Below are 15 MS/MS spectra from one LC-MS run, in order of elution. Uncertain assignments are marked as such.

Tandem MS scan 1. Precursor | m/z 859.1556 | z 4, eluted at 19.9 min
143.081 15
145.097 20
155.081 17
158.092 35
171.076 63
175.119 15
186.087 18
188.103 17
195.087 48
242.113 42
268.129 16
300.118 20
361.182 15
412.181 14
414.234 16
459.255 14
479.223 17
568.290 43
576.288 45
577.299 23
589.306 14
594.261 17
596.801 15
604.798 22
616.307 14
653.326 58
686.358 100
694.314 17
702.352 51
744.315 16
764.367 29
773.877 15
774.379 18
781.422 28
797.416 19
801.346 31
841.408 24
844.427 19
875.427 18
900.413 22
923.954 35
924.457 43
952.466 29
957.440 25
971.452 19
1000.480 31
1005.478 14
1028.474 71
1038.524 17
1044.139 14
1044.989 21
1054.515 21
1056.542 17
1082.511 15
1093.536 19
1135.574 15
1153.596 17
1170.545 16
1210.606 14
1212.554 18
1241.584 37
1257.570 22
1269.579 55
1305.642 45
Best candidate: no reliable match

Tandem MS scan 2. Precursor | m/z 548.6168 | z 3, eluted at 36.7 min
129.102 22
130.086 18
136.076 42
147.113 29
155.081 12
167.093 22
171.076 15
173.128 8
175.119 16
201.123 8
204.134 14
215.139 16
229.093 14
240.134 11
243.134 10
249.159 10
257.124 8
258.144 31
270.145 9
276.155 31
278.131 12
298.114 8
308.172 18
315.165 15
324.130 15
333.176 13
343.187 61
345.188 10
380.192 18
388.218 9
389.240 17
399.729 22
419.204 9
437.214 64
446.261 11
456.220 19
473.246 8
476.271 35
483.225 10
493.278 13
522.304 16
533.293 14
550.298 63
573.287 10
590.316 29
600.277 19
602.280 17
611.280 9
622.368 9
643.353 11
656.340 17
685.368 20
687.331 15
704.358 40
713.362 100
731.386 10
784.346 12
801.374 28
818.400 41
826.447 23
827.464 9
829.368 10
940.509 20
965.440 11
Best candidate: LEH[Carbamidomethyl]LYLNNNSIEK [low]; else [Carbamidomethyl]-LEHLYLNNNSIEK [very low]
Peak assignments for the first candidate: y1 (147.113), y2 (276.155), y3 (389.240), y4 (476.271), y5 (590.316), y6 (704.358), y7 (818.400), b2 (243.134), b3 (437.214), b4 (550.298), b5 (713.362), b6 (826.447), y1-18 (129.102), y1-17 (130.086), y2-18 (258.144), y5-17 (573.287), y6-17 (687.331), y7-17 (801.374), b3-18 (419.204), a2 (215.139), a4 (522.304), a5 (685.368), int. SI-28 (173.128), int. SI (201.123), int. NN (229.093), int. H[Carbamidomethyl]L (308.172), int. NSI (315.165), int. EH[Carbamidomethyl] (324.130), int. LNNN (456.220), int. EH[Carbamidomethyl]LY (600.277), imm(Y) (136.076)

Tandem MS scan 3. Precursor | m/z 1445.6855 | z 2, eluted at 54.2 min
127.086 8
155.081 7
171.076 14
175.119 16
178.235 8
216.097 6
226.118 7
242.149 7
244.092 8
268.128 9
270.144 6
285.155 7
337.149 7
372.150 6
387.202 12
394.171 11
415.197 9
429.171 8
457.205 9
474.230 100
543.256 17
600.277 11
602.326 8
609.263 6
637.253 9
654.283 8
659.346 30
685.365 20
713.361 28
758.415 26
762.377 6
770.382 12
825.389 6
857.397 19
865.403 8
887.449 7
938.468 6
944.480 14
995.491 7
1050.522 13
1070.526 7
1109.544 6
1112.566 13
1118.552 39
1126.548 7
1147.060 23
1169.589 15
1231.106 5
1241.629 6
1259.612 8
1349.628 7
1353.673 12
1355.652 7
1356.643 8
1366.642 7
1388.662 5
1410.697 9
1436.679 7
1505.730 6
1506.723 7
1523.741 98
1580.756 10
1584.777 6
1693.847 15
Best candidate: GEQGP[Oxidation]P[Oxidation]GPP[Oxidation]GFQGLP[Oxidation]GPSGPAGEVGKP[Oxidation]GER [moderate]
Peak assignments: y1 (175.119), y4 (474.230), y5 (602.326), y6 (659.346), y7 (758.415), y8 (887.449), y9 (944.480), y11 (1112.566), y12 (1169.589), y14 (1353.673), y15 (1410.697), y16 (1523.741), y16^2 (762.377), y18 (1693.847), y23^2 (1118.552), y24^2 (1147.060), b4 (372.150), y4-17 (457.205), y16-18 (1505.730), y16-17 (1506.723), y23-18^2 (1109.544), b7-18 (637.253), p-18^2 (1436.679), int. GP-28 (127.086), int. GP (155.081), int. GP[Oxidation] (171.076), int. GPA (226.118), int. KP[Oxidation] (242.149), int. P[Oxidation]GP (268.128), int. PP[Oxidation]GF (415.197), int. PP[Oxidation]GFQ (543.256), int. PP[Oxidation]GFQG (600.277)

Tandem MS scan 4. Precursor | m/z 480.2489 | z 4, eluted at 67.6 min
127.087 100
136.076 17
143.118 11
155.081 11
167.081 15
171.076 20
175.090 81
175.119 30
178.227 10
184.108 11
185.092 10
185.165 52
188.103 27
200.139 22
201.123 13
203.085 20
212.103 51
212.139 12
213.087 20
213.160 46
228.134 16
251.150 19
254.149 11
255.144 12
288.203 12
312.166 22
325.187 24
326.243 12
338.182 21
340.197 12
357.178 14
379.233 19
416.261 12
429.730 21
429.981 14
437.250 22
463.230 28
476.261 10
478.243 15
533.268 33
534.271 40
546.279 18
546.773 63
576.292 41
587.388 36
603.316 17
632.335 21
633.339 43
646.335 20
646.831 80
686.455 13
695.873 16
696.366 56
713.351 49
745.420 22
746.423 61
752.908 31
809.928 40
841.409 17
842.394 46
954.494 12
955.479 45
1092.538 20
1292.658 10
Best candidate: AMPNLVSLHLQ[Deamidated]HC[Carbamidomethyl]QIR [very high]
Peak assignments: y1 (175.119), y2 (288.203), y3 (416.261), y4 (576.292), y5^2 (357.178), y6 (842.394), y7 (955.479), y7^2 (478.243), y8 (1092.538), y8^2 (546.773), y10 (1292.658), y10^2 (646.831), y11^2 (696.366), y12^2 (752.908), y13^2 (809.928), y14^4 (429.730), b2 (203.085), b11^2 (603.316), a2 (175.090), int. PNL (325.187), int. SLH (338.182), int. VSLH (437.250), y14^4 iso1 (429.981)

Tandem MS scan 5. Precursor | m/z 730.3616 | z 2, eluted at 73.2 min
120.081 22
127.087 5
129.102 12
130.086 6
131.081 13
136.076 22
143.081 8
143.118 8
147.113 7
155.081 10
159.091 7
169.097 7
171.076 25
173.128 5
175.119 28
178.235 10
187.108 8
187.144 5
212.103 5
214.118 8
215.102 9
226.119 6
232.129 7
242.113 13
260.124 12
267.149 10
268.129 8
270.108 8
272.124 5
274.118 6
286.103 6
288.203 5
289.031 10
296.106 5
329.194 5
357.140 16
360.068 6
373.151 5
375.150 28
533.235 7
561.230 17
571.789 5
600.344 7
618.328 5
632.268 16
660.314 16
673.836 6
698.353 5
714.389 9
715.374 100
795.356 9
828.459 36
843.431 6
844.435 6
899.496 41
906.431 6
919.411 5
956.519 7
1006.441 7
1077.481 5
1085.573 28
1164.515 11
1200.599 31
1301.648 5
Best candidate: [Carbamidomethyl]-TTDWALPSAVGER [high]
Peak assignments: y1 (175.119), y7 (715.374), y8 (828.459), y9 (899.496), y10 (1085.573), y11 (1200.599), y12 (1301.648), b2 (260.124), b3 (375.150), b4 (561.230), b5 (632.268), y7-17 (698.353), b2-18 (242.113), b3-18 (357.140), a1 (131.081), a2 (232.129), a4 (533.235), int. DWA (373.151), imm(W) (159.091)

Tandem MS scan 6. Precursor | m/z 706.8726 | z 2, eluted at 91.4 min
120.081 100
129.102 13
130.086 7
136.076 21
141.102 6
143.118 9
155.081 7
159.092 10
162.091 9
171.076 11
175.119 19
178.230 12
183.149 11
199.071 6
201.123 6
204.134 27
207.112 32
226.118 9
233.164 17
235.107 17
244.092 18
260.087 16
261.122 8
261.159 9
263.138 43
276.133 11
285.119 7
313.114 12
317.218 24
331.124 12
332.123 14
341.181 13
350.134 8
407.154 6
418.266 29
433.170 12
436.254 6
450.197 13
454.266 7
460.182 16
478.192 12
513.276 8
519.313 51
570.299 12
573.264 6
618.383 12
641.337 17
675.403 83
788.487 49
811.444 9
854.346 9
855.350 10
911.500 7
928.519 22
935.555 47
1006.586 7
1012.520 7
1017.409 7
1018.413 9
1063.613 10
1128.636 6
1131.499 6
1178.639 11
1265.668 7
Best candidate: unknown

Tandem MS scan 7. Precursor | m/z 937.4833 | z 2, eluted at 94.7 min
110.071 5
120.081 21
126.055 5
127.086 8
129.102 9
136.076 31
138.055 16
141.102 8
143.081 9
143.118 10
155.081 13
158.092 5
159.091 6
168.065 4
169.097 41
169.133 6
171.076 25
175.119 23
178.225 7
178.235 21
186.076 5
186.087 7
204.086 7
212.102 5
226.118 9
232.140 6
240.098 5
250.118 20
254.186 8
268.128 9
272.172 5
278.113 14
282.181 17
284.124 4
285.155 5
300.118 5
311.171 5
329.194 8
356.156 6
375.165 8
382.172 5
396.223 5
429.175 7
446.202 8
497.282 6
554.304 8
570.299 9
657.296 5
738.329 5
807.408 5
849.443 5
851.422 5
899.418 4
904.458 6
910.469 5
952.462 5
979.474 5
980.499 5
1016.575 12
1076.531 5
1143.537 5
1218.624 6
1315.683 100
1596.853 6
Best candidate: NYPAIPSDATLEVQSLR [high]
Peak assignments: y1 (175.119), y9 (1016.575), y11 (1218.624), y12 (1315.683), y15 (1596.853), b2 (278.113), b3 (375.165), b4 (446.202), y1-17 (158.092), b4-17 (429.175), a2 (250.118), int. PAI (282.181), int. PSD (300.118), imm(Y) (136.076)

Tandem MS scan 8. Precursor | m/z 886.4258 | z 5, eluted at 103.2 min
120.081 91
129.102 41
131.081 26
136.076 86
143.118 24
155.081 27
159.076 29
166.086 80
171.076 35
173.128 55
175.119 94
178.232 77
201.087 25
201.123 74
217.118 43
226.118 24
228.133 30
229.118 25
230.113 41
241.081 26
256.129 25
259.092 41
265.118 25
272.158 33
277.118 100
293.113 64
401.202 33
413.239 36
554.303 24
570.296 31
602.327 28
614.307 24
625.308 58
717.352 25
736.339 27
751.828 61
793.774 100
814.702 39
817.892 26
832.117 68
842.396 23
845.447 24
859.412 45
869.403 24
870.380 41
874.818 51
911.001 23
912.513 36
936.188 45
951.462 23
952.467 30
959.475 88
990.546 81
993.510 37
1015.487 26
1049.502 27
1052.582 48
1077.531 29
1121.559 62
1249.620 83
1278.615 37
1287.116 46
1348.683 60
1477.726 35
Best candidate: [Carbamidomethyl]-TPFVTHPGYDTGNGIQLPGTSGQQPSVGQQMIFEEHGFRR [very low]
Peak assignments: y1 (175.119), y8 (1077.531), y13^2 (817.892), y16^2 (959.475), y23^2 (1287.116), b1 (159.076), b2 (256.129), y23-17^2 (1278.615), a1 (131.081), a2 (228.133), imm(F) (120.081), imm(Y) (136.076)

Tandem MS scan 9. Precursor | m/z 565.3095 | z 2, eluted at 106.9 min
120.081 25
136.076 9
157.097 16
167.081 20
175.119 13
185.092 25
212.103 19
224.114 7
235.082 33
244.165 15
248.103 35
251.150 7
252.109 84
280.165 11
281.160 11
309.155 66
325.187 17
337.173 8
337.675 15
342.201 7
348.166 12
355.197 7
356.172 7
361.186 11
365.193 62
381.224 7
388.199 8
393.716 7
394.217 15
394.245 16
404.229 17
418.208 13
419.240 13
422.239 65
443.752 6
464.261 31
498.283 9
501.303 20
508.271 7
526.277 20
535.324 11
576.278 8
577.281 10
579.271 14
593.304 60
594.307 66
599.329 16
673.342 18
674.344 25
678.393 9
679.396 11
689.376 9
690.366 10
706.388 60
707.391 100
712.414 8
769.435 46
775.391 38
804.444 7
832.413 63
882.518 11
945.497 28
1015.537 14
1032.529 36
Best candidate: [Carbamyl]-GFLGLAFHPK [very low]
Peak assignments: y2 (244.165), y3 (381.224), y5 (599.329), y6 (712.414), y7 (769.435), y8 (882.518), b2 (248.103), b3 (361.186), b4 (418.208), imm(F) (120.081)

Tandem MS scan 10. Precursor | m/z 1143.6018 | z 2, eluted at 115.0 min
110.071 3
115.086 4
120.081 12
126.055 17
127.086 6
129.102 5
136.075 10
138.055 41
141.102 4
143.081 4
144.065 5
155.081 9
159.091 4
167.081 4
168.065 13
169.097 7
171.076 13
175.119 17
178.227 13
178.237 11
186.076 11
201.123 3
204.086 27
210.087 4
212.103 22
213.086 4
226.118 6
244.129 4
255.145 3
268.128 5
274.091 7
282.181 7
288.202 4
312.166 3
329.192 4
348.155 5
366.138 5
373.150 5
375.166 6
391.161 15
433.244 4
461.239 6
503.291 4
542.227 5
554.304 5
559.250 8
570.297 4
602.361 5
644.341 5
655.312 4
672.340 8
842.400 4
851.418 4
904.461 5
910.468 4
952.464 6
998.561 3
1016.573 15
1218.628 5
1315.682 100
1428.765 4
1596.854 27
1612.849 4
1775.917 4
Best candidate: VSLP[Oxidation]NYPAIPSDATLEVQSLR [low]; else VSLPNYP[Oxidation]AIPSDATLEVQSLR [very low]
Peak assignments for the first candidate: y1 (175.119), y2 (288.202), y4 (503.291), y5 (602.361), y9 (1016.573), y11 (1218.628), y12 (1315.682), y13 (1428.765), y15 (1596.854), y9-18 (998.561), b2-18 (169.097), b3-18 (282.181), b6-18 (672.340), int. NYP (375.166), int. P[Oxidation]NY (391.161), int. P[Oxidation]NYPA (559.250), imm(Y) (136.075)

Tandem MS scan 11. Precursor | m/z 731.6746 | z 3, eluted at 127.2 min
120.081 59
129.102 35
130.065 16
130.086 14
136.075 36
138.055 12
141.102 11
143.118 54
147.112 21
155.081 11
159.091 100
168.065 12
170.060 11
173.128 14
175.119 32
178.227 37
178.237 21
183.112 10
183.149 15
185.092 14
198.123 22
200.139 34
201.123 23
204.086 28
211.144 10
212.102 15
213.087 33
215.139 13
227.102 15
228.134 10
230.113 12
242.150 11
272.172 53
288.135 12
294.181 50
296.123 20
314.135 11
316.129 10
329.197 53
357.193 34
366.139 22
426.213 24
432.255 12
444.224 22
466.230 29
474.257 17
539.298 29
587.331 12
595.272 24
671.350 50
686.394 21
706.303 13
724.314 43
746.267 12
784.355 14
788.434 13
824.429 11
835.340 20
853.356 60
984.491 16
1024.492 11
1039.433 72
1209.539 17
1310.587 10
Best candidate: [Carbamidomethyl]-LWSLNPDTGLWEEEGDFK [moderate]
Peak assignments: y1 (147.112), y2 (294.181), y4 (466.230), y5 (595.272), y6 (724.314), y7 (853.356), y8 (1039.433), y10 (1209.539), y11 (1310.587), b2 (357.193), b3 (444.224), b5 (671.350), y1-18 (129.102), y1-17 (130.086), y6-18 (706.303), y7-18 (835.340), b3-18 (426.213), b4-18 (539.298), a1 (143.118), a2 (329.197), int. SL-28 (173.128), int. SL-18 (183.112), int. PD-28 (185.092), int. LN-28 (200.139), int. SL (201.123), int. NP (212.102), int. PD (213.087), int. LN (228.134), int. WE-28 (288.135), int. PDT-18 (296.123), int. PDT (314.135), int. WE (316.129), imm(F) (120.081), imm(W) (159.091)

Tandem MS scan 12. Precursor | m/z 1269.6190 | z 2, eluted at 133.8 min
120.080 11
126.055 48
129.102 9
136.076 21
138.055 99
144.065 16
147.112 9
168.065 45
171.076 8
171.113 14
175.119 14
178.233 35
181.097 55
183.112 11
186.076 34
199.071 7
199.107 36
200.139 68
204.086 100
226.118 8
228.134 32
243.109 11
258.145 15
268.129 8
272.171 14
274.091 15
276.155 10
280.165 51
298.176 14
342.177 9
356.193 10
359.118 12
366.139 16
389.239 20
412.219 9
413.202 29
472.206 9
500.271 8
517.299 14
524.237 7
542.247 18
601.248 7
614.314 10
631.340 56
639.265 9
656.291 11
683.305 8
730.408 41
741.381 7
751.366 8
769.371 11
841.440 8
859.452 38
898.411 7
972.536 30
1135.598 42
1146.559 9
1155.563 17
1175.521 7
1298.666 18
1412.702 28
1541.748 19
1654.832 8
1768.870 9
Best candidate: NIPTVN[Deamidated]ENLENYYLEVNQLEK isolated at M+1 [high]
Peak assignments: y1 (147.112), y2 (276.155), y3 (389.239), y4 (517.299), y5 (631.340), y6 (730.408), y7 (859.452), y8 (972.536), y9 (1135.598), y10 (1298.666), y11 (1412.702), y12 (1541.748), y13 (1654.832), y14 (1768.870), y19^2 (1155.563), b2 (228.134), b7 (769.371), y1-18 (129.102), y2-18 (258.145), y4-17 (500.271), y5-17 (614.314), y7-18 (841.440), y19-18^2 (1146.559), b7-18 (751.366), a2 (200.139), a7 (741.381), int. PTV-18 (280.165), int. PTV (298.176), int. VNQ (342.177), int. NQL (356.193), int. N[Deamidated]EN (359.118), int. PTVN[Deamidated] (413.202), int. N[Deamidated]ENL (472.206), int. PTVN[Deamidated]E (542.247), int. PTVN[Deamidated]EN (656.291), imm(Y) (136.076)

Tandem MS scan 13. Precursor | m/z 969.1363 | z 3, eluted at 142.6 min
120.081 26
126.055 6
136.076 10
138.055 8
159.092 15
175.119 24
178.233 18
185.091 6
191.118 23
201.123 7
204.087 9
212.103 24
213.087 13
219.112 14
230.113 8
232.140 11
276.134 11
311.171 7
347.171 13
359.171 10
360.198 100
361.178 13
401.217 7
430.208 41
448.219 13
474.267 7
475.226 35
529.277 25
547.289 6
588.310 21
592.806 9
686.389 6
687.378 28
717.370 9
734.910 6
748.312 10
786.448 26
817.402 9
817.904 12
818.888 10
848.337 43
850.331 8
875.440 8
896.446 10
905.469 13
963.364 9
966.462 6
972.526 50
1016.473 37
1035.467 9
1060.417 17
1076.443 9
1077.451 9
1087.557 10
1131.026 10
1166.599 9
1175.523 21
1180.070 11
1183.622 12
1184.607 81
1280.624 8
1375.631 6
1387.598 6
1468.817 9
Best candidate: AFQTVVLDPEGDAQIDPNWVVLNQGR + an aluminium ion in place of three protons (+23.958 Da) (site open) [low]
Peak assignments: y1 (175.119), y2 (232.140), y3 (360.198), y6 (686.389), y14^2 (817.402), y18^2 (1016.473), y21^2 (1180.070), b2 (219.112), b3 (347.171), b4 (448.219), b5 (547.289), b4-18 (430.208), b5-18 (529.277), a2 (191.118), imm(F) (120.081), imm(W) (159.092), y14^2 iso1 (817.904)

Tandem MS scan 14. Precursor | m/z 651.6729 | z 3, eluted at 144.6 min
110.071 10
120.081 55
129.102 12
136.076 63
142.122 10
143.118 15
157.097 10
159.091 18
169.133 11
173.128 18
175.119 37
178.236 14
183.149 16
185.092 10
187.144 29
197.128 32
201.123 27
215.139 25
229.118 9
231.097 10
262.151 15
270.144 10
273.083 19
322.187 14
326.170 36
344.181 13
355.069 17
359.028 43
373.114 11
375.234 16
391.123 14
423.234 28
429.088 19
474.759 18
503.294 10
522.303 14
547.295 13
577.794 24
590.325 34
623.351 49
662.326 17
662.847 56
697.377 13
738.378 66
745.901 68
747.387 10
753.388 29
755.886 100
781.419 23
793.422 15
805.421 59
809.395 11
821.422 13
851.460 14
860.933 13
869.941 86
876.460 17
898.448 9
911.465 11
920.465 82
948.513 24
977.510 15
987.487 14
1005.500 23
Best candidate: no peptide assigned

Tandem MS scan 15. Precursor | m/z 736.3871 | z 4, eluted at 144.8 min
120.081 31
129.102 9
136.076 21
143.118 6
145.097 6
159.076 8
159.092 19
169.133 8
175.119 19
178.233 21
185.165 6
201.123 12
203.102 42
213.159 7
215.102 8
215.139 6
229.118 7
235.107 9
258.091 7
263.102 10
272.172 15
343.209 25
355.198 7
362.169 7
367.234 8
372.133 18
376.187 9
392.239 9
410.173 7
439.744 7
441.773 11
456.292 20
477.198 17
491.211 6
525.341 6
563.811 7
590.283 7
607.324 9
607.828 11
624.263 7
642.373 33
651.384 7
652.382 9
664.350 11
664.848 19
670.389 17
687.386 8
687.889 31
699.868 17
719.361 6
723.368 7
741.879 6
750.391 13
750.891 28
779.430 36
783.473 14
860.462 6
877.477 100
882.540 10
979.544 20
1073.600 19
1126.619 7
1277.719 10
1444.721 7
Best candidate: [Carbamyl]-SKVAQLIVIASDETPC[Carbamidomethyl]NPVPESYLIR [very low]
Peak assignments: y1 (175.119), y5 (651.384), y7 (877.477), y9 (1073.600), y12 (1444.721), b6 (670.389), b7 (783.473), b7^2 (392.239), b8 (882.540), b8^2 (441.773), b6-18 (652.382), int. PC[Carbamidomethyl]N (372.133), int. PESY (477.198), int. PESYL (590.283), imm(Y) (136.076)

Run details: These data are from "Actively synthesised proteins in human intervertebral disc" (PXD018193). Taxon: Homo sapiens. The sample: material: annulus fibrosus; treatment: ex vivo explant culture with heavy arginine and lysine in hypoxia (1% oxygen); time: 7 days; medium: arginine- and lysine-free alpha-MEM with 10% dialysed FBS, Arg6 and Lys4. The digest was prepared with trypsin. The instrument was Orbitrap Fusion Lumos, and the fragmentation method was HCD.